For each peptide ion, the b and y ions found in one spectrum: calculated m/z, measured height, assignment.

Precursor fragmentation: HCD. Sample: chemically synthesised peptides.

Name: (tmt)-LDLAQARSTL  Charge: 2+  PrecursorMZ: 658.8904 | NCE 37
132.102 : 4.9 <y1>
233.150 : 8.2 <y2>
320.182 : 1.6 <y3>
343.254 : 32.8 <b1>
458.281 : 100.0 <b2>
476.283 : 4.9 <y4>
499.303 : 32.8 <b7^2+>
542.819 : 6.6 <b8^2+>
547.320 : 13.1 <y5>
571.365 : 55.8 <b3>
593.343 : 14.8 <b9^2+>
642.402 : 50.8 <b4>
675.378 : 6.6 <y6>
746.416 : 29.5 <y7>
770.461 : 41.0 <b5>
841.498 : 24.6 <b6>
859.500 : 90.2 <y8>
974.527 : 41.0 <y9>

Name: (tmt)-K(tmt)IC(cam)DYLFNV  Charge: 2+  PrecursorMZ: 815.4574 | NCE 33
232.129 : 11.0 <y2>
379.198 : 4.0 <y3>
488.289 : 73.0 <b4^2+>
569.820 : 60.0 <b5^2+>
587.428 : 5.0 <b1>
626.362 : 100.0 <b6^2+>
699.896 : 56.0 <b7^2+>
700.512 : 2.0 <b2>
756.918 : 51.0 <b8^2+>
860.543 : 1.0 <b3>
975.570 : 11.0 <b4>
1138.633 : 9.0 <b5>
1251.717 : 11.0 <b6>
1398.786 : 5.0 <b7>

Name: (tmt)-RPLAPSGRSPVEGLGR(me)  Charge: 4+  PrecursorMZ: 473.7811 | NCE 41
180.124 : 1.0 <y3^2+>
189.135 : 52.0 <y1>
193.639 : 18.0 <b1^2+>
242.166 : 5.0 <b2^2+>
246.156 : 21.0 <y2>
298.708 : 12.0 <b3^2+>
334.226 : 19.0 <b4^2+>
355.556 : 41.0 <b8^3+>
359.240 : 8.0 <y3>
371.216 : 6.0 <y7^2+>
382.753 : 4.0 <b5^2+>
384.566 : 3.0 <b9^3+>
386.271 : 15.0 <b1>
409.226 : 6.0 <y12^3+>
416.262 : 89.0 <y4>
416.917 : 2.0 <b10^3+>
426.269 : 20.0 <b6^2+>
449.940 : 4.0 <b11^3+>
454.779 : 27.0 <b7^2+>
492.954 : 12.0 <b12^3+>
511.961 : 16.0 <b13^3+>
521.294 : 11.0 <y10^2+>
532.830 : 6.0 <b8^2+>
545.304 : 84.0 <y5>
549.656 : 5.0 <b14^3+>
564.810 : 49.0 <y11^2+>
568.663 : 6.0 <b15^3+>
596.408 : 5.0 <b3>
613.336 : 100.0 <y12^2+>
644.373 : 26.0 <y6>
648.855 : 26.0 <y13^2+>
667.445 : 6.0 <b4>
674.407 : 2.0 <b11^2+>
705.397 : 5.0 <y14^2+>
738.928 : 4.0 <b12^2+>
741.425 : 40.0 <y7>
753.923 : 22.0 <y15^2+>
767.439 : 11.0 <b13^2+>
828.457 : 19.0 <y8>
908.552 : 2.0 <b7>

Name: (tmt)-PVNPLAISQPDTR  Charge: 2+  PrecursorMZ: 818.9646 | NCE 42
175.119 : 18.0 <y1>
276.167 : 100.0 <y2>
327.223 : 4.0 <b1>
426.291 : 21.0 <b2>
488.246 : 7.0 <y4>
540.334 : 36.0 <b3>
616.305 : 1.0 <y5>
637.387 : 6.0 <b4>
703.337 : 3.0 <y6>
750.471 : 10.0 <b5>
816.421 : 2.0 <y7>
821.508 : 12.0 <b6>
887.458 : 3.0 <y8>
934.592 : 4.0 <b7>
1000.542 : 1.0 <y9>
1021.624 : 1.0 <b8>
1097.595 : 8.0 <y10>
1211.638 : 2.0 <y11>
1310.706 : 1.0 <y12>

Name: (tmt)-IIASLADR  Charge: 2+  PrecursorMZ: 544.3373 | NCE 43
175.119 : 100.0 <y1>
290.146 : 4.0 <y2>
343.254 : 37.0 <b1>
361.183 : 4.0 <y3>
456.338 : 19.0 <b2>
474.267 : 3.0 <y4>
527.375 : 21.0 <b3>
561.299 : 5.0 <y5>
614.407 : 33.0 <b4>
632.336 : 10.0 <y6>
727.492 : 8.0 <b5>
745.420 : 17.0 <y7>
798.529 : 3.0 <b6>
913.556 : 8.0 <b7>

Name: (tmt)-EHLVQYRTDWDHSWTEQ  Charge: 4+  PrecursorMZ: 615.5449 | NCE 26
147.076 : 83.9 <y1>
248.639 : 3.2 <b2^2+>
276.119 : 6.5 <y2>
305.182 : 9.7 <b3^2+>
354.716 : 9.7 <b4^2+>
457.912 : 9.7 <b9^3+>
496.272 : 16.1 <b2>
603.967 : 16.1 <b12^3+>
609.356 : 9.7 <b3>
632.978 : 38.7 <b13^3+>
695.004 : 16.1 <b14^3+>
728.687 : 25.8 <b15^3+>
771.701 : 100.0 <b16^3+>
836.918 : 12.9 <b11^2+>
876.374 : 6.5 <y13^2+>
905.447 : 3.2 <b12^2+>
948.963 : 6.5 <b13^2+>

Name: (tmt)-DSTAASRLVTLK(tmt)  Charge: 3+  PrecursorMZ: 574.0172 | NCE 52
345.197 : 46.0 <b1>
376.276 : 100.0 <y1>
432.229 : 22.0 <b2>
459.746 : 13.0 <b7^2+>
489.360 : 31.0 <y2>
533.277 : 54.0 <b3>
590.407 : 30.0 <y3>
604.314 : 79.0 <b4>
675.351 : 42.0 <b5>
689.476 : 13.0 <y4>
762.383 : 15.0 <b6>
802.560 : 4.0 <y5>

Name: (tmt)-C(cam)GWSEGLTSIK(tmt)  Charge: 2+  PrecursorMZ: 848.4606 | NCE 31
376.276 : 100.0 <y1>
390.201 : 56.0 <b1>
447.222 : 28.0 <b2>
489.360 : 20.0 <y2>
576.392 : 53.0 <y3>
633.302 : 65.0 <b3>
677.440 : 55.0 <y4>
720.334 : 33.0 <b4>
790.524 : 16.0 <y5>
906.398 : 36.0 <b6>
976.588 : 38.0 <y7>
1019.482 : 51.0 <b7>
1063.620 : 91.0 <y8>
1120.529 : 43.0 <b8>
1207.562 : 42.0 <b9>
1249.699 : 23.0 <y9>
1306.720 : 64.0 <y10>
1320.646 : 52.0 <b10>

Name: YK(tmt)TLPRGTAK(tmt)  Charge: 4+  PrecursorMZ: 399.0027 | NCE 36
311.692 : 2.0 <b3^2+>
376.276 : 11.0 <y1>
381.245 : 2.0 <y5^2+>
429.772 : 100.0 <y6^2+>
447.313 : 4.0 <y2>
477.313 : 10.0 <y9^3+>
486.314 : 12.0 <y7^2+>
521.328 : 21.0 <b2>
536.837 : 33.0 <y8^2+>
548.361 : 2.0 <y3>
605.382 : 11.0 <y4>
622.376 : 8.0 <b3>

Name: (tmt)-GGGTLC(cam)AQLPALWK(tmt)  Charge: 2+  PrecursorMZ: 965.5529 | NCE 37
287.192 : 8.0 <b1>
344.213 : 6.0 <b2>
376.276 : 55.0 <y1>
401.235 : 9.0 <b3>
502.282 : 28.0 <b4>
562.355 : 56.0 <y2>
615.366 : 27.0 <b5>
675.439 : 24.0 <y3>
746.476 : 6.0 <y4>
775.397 : 33.0 <b6>
843.529 : 100.0 <y5>
846.434 : 28.0 <b7>
956.613 : 18.0 <y6>
974.493 : 83.0 <b8>
1084.672 : 5.0 <y7>
1087.577 : 52.0 <b9>
1155.709 : 6.0 <y8>
1184.630 : 2.0 <b10>
1255.667 : 11.0 <b11>
1315.739 : 5.0 <y9>
1368.751 : 9.0 <b12>
1428.823 : 2.0 <y10>
1554.830 : 2.0 <b13>

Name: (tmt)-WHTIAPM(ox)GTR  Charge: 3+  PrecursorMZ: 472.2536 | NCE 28
175.119 : 3.0 <y1>
277.158 : 27.0 <b2^2+>
289.142 : 65.0 <y5^2+>
324.660 : 20.0 <y6^2+>
327.682 : 100.0 <b3^2+>
333.188 : 8.0 <y3>
384.224 : 31.0 <b4^2+>
416.250 : 8.0 <b1>
419.742 : 47.0 <b5^2+>
480.223 : 8.0 <y4>
553.308 : 33.0 <b2>
577.276 : 86.0 <y5>
648.313 : 57.0 <y6>
654.356 : 23.0 <b3>
761.397 : 16.0 <y7>
767.440 : 7.0 <b4>
838.477 : 11.0 <b5>
862.445 : 4.0 <y8>